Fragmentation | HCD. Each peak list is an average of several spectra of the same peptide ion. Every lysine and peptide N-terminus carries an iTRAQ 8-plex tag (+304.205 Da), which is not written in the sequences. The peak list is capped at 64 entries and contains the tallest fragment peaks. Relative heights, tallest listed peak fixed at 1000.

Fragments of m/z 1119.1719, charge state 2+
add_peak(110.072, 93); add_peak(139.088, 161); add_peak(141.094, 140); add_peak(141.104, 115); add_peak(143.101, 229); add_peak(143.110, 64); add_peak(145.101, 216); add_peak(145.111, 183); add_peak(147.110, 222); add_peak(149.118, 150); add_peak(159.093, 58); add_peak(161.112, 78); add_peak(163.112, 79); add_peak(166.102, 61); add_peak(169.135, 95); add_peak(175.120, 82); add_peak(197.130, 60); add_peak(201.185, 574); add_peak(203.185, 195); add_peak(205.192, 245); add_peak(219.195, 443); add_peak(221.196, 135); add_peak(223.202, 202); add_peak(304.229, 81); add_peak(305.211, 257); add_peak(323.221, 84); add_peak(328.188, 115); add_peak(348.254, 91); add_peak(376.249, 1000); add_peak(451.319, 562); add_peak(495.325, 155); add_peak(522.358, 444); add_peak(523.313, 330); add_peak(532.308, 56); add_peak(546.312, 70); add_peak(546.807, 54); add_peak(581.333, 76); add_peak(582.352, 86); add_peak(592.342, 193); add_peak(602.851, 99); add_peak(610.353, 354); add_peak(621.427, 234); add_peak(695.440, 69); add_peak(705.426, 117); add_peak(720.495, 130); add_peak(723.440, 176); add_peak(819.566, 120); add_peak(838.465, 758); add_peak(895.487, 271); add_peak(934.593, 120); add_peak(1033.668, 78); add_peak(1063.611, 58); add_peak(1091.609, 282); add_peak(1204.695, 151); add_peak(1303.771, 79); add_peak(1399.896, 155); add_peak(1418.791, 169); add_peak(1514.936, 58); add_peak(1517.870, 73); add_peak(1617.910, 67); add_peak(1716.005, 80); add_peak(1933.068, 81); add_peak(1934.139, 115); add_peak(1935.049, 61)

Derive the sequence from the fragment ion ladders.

The precursor sits at m/z 1119.1719 with charge 2+, so the neutral mass is 2236.329 Da.

y ions read from the C-terminal end; the starting point is water plus a proton (19.018):
y1 451.319: +432.301 = K(+304.21)
y2 522.358: +71.039 = A
y3 621.427: +99.069 = V
y4 720.495: +99.068 = V
y5 819.566: +99.071 = V
y6 934.593: +115.027 = D
y7 1033.668: +99.075 = V
y ion 1399.896: +366.228 = a gap, not read here
Last y -> MH+ (whole peptide): 837.44 = a gap, not read here

b series read N-terminus first; origin at a proton (1.007):
b1 376.249: +375.242 = A with the terminal +304.21
b3 610.353: +234.104 = a gap consistent with A + Y, or F + S, or H + P
b4 723.440: +113.087 = L/I
b5 838.465: +115.025 = D
b6 895.487: +57.022 = G
b8 1091.609: +196.122 = a gap consistent with P + V
b9 1204.695: +113.086 = L/I
b10 1303.771: +99.076 = V
b11 1418.791: +115.020 = D
b12 1517.870: +99.079 = V
b14 1716.005: +198.135 = a mass that would fit V + V
The whole peptide (MH+ - H2O) lies 503.32 above the last b ion, matching a gap consistent with A + K(+304.21)

What the steps support is A[234.104 Da]LDG[196.122 Da]LVDVVVAK; they leave the rest open. L is written for L/I.

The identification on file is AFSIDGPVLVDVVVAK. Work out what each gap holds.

234.104 Da is FS, whose residues add up to 234.100.
196.122 Da is PV, whose residues add up to 196.121.
Peptide mass: 2236.329 Da (calculated).

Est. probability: 99%
What each peak is: 376.25 b1, 838.47 b5, 451.32 y1, 522.36 y2, 610.35 b3, 1091.61 b8, 895.49 b6, 305.21 cleaved tag, 621.43 y3, 592.34 b3-H2O, 723.44 b4, 1418.79 b11, 1399.90 y11, 495.33 a2, 1204.70 b9, 720.50 y4, 819.57 y5, 934.59 y6, 705.43 b4-H2O, 328.19 LVD internal, 169.14 PV-CO internal, 348.25 a1, 582.35 a3, 1716.01 b14, 1303.77 b10, 1033.67 y7, 1517.87 b12, 695.44 a4, 197.13 PV internal, 1063.61 a8